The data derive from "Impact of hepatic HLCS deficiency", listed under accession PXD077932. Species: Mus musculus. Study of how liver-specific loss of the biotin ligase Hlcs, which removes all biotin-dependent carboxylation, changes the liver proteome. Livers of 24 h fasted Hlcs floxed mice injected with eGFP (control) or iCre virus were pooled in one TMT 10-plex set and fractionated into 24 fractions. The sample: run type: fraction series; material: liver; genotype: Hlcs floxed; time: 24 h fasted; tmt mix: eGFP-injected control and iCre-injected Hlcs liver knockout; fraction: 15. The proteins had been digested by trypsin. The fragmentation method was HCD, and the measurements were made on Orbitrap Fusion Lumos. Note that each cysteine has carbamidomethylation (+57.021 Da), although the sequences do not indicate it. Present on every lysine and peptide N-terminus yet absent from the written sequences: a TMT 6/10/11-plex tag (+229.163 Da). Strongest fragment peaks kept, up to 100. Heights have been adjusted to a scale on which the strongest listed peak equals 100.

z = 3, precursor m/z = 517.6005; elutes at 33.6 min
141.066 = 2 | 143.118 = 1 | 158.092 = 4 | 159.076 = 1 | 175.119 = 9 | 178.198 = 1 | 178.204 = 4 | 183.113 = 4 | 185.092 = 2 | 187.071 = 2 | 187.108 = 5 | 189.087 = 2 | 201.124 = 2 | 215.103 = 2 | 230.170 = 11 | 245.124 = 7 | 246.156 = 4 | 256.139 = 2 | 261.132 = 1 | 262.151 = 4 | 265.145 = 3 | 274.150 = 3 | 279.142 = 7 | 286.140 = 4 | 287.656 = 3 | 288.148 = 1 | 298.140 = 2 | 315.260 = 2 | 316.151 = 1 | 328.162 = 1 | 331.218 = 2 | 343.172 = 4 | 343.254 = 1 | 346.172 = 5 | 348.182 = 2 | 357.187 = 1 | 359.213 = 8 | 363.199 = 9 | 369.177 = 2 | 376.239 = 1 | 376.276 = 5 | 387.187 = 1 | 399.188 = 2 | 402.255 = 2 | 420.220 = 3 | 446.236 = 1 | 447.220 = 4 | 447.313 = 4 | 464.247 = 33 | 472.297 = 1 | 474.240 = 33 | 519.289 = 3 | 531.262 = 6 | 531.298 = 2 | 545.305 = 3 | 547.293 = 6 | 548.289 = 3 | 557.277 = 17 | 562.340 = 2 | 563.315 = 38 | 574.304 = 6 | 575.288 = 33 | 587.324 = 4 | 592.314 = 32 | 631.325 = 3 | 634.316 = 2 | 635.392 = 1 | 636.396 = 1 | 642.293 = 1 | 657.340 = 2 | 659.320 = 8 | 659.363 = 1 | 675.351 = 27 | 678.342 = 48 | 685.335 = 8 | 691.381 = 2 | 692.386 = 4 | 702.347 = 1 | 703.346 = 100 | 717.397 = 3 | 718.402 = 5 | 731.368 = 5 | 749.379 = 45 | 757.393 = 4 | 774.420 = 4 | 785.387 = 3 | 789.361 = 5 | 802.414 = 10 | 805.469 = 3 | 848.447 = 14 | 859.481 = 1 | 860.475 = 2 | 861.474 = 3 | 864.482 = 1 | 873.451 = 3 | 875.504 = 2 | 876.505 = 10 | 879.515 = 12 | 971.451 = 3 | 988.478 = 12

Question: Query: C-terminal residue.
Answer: Arginine (R).

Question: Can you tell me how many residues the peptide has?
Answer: 12 residues long.

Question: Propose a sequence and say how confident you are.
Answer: EDTQVADVTTSR
Estimated probability: 99%
Close rivals: none close

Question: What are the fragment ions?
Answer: y1 = 175.119, y2 = 262.151, y3 = 363.199, y4 = 464.247, y5 = 563.315, y6 = 678.342, y7 = 749.379, y8 = 848.447, b1 = 359.213, b2 = 474.240, b3 = 575.288, b4 = 703.346, b5 = 802.414, b6 = 873.451, b7 = 988.478, y1-NH3 = 158.092, y2-NH3 = 245.124, y3-NH3 = 346.172, y4-H2O = 446.236, y4-NH3 = 447.220, y5-H2O = 545.305, y7-H2O = 731.368, b3-H2O = 557.277, b4-H2O = 685.335, b5-NH3 = 785.387, b7-NH3 = 971.451, a1 = 331.218, a3 = 547.293, a4 = 675.351, a5 = 774.420, int(AD-CO) = 159.076, int(VT-H2O) = 183.113, int(AD) = 187.071, int(DV-CO) = 187.108, int(TS) = 189.087, int(VT) = 201.124, int(DV) = 215.103, int(VAD) = 286.140, int(DVT-H2O) = 298.140, int(DVT) = 316.151, int(ADVT) = 387.187, cleaved tag = 230.170

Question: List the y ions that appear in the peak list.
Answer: y1, y2, y3, y4, y5, y6, y7 and y8.

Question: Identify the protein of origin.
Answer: Fatty acid synthase (Fasn, P19096), residues 1072 to 1083.

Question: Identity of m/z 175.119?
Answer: m/z 175.119, ion y1, the last residue (R), charge 1+.